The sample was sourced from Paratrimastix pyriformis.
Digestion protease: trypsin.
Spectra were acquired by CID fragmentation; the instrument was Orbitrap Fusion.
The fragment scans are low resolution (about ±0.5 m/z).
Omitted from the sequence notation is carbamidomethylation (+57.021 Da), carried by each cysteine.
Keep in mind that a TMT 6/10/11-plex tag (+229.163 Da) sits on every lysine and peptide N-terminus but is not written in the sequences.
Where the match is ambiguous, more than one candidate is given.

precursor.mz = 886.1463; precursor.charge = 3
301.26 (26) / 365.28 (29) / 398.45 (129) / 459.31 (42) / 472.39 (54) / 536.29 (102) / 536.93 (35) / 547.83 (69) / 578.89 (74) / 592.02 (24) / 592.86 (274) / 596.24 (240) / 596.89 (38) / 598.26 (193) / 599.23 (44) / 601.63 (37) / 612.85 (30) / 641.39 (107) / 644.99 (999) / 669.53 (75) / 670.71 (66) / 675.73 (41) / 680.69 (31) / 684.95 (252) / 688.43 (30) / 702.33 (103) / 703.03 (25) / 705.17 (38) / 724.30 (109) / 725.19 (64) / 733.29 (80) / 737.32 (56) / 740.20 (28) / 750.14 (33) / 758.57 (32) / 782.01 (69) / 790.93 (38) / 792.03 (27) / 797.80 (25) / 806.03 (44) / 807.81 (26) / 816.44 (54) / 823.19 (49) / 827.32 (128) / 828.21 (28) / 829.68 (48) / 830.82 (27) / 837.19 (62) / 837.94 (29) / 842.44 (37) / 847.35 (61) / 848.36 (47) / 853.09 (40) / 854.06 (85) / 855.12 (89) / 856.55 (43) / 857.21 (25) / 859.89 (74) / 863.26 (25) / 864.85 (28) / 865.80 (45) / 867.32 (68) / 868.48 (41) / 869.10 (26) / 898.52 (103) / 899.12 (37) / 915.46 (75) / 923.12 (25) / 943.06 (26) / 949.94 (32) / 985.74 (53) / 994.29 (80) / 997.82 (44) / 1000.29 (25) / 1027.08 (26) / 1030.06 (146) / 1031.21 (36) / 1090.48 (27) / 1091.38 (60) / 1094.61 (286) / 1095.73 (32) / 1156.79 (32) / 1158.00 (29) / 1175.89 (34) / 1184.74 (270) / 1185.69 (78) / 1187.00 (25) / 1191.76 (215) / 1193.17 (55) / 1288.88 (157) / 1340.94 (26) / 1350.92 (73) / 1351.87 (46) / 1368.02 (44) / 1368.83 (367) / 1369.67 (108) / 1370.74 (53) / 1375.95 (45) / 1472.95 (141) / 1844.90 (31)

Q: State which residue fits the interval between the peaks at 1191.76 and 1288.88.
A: For a gap of 97.12, the match is proline (P), with residue mass 97.05.

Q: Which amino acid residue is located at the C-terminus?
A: Arginine (R).

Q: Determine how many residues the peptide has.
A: 24 amino acid residues.

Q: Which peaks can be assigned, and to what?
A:
| m/z | ion |
|---|---|
| 598.26 | y6 |
| 669.53 | y7 +A |
| 827.32 | y9 +SA |
| 898.52 | y10 +A |
| 1094.61 | y12 +PV |
| 547.83 | y12 2+ |
| 1191.76 | y13 +P |
| 596.24 | y13 2+ |
| 1288.88 | y14 +P |
| 644.99 | y14 2+ |
| 1375.95 | y15 +S |
| 688.43 | y15 2+ |
| 1472.95 | y16 +P |
| 536.29 | b7 2+ |
| 1184.74 | b8 +L |
| 592.86 | b8 2+ |
| 641.39 | b9 2+ +P |
| 1368.83 | b10 +S |
| 684.95 | b10 2+ |
| 733.29 | b11 2+ +P |
| 782.01 | b12 2+ +P |
| 1030.06 | b18 2+ |
| 1193.17 | b22 2+ |
| 599.23 | y6 13C |
| 828.21 | y9 13C |
| 1095.73 | y12 13C |
| 1185.69 | b8 13C |
| 1369.67 | b10 13C |

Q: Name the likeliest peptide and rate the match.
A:
- LREGEEQLPSPPPVASAAPASAPR (almost certain)

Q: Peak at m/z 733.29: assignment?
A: The annotation at m/z 733.29 is b11 2+, which stands for the first 11 residues (LREGEEQLPSP), charge 2+.

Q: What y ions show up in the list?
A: y6, y7, y9, y10, y12, y13, y14, y15 and y16.

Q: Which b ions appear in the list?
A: b7, b8, b9, b10, b11, b12, b18 and b22.

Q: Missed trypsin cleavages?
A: 1 altogether: after R2.